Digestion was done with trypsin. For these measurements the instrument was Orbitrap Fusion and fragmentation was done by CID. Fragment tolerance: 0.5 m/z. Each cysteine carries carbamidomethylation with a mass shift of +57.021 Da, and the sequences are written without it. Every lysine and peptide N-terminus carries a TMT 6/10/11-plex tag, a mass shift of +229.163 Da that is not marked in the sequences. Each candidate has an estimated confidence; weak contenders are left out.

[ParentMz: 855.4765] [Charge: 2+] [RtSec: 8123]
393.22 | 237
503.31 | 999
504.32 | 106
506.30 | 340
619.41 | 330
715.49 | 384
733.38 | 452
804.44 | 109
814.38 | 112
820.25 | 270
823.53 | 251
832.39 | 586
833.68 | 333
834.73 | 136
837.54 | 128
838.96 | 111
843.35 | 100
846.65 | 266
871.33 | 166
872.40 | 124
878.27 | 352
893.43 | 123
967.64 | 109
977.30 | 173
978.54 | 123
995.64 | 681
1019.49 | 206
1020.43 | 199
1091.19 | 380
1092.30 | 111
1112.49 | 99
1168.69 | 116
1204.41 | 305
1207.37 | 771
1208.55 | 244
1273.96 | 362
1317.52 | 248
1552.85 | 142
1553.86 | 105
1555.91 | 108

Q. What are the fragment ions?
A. 503.31 y5, 878.27 y8 +YPD, 977.30 y9 +V, 1091.19 y10 +N, 1204.41 y11 +L, 1317.52 y12 +L, 393.22 b1 +Y, 506.30 b2 +L, 619.41 b3 +L, 733.38 b4 +N, 832.39 b5 +V, 995.64 b6 +Y, 1207.37 b8 +PD, 814.38 b5-18, 804.44 a5, 715.49 y7 or b4-18, 846.65 p-18^2, 504.32 y5 13C, 1092.30 y10 13C, 1208.55 b8 13C

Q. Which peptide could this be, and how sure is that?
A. YLLNVYPDGLTGR
Conf.: 99%
Not ruled out: -

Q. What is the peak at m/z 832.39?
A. m/z 832.39 is identified as b5, representing the first 5 residues (YLLNV), charge 1+.